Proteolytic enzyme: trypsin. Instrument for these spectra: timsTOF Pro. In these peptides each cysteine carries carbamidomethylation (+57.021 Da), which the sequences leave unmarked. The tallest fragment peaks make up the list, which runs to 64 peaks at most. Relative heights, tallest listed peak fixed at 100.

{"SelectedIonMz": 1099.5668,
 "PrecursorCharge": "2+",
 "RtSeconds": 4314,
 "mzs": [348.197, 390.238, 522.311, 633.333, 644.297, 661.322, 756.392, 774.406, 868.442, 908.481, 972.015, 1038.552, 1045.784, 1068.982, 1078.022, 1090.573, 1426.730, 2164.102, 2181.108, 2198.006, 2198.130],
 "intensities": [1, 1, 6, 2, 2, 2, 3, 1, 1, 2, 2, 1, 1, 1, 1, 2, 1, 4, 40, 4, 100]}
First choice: QQQLYLGSELGISQMPLHR [probable]
Formula: C96H156N28O29S | Calculated mass: 2197.1314 Da | Share of listed intensity explained: 68% | Measured neutral mass: 2197.119 Da
Marked peaks: {"522.31": "y4", "633.33": "a5", "644.30": "b5-NH3", "661.32": "b5", "756.39": "b6-H2O", "774.41": "b6", "868.44": "y7", "1038.55": "y9", "1090.57": "parent-H2O 2+", "2198.13": "parent"}